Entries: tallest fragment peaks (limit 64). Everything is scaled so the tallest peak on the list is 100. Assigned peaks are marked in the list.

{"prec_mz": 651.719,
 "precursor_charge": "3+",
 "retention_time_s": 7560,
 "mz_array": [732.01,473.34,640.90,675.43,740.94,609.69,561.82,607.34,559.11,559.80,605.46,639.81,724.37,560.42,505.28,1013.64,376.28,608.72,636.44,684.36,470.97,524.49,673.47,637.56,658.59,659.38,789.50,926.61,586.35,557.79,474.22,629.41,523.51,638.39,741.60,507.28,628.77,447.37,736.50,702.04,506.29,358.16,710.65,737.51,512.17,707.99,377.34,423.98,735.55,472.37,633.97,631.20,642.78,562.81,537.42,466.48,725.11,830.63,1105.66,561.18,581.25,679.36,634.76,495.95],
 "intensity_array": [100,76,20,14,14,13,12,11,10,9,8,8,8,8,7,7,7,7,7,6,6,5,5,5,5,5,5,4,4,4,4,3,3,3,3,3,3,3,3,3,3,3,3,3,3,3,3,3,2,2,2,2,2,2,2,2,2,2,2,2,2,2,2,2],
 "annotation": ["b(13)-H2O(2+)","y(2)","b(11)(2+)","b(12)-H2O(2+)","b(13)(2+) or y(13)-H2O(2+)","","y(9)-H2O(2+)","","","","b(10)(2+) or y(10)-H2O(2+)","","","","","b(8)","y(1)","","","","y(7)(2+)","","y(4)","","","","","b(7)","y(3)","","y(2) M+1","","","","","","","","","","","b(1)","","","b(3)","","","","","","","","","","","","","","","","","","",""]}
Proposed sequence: (tmt)-QPGVDSLSPVASLPK(tmt) (99%)
Elemental formula: C82[13C]8H151N19[15N]2O26
Calculated monoisotopic mass: 1952.1348 Da
Backbone bonds with an ion: 8 of 14
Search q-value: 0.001
Protein: Zinc finger MYM-type protein 2 (ZMYM2, Q9UBW7)
Location: 298-312
Protein's organism: Homo sapiens
Order not shown by the fragments: P2-G3, V4-L7, P9-A11

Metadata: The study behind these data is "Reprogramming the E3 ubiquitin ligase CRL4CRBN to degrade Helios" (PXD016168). The sample originates from Homo sapiens. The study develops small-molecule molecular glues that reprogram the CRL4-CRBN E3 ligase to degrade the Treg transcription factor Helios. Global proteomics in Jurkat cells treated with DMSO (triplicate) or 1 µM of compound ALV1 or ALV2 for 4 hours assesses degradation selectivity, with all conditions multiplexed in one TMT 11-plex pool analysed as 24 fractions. Recorded for this sample: run type: fraction series; strain: Jurkat; material: cells; health: T-cell acute lymphoblastic leukemia cell line; time: 4 hours; tmt channels: vehicle (DMSO) x3, ALV1 1 µM, ALV2 1 µM; fraction: 9. Proteins were proteolysed with trypsin. Setup: Orbitrap Fusion Lumos, CID. Expect fragment mass errors of up to 0.5 m/z.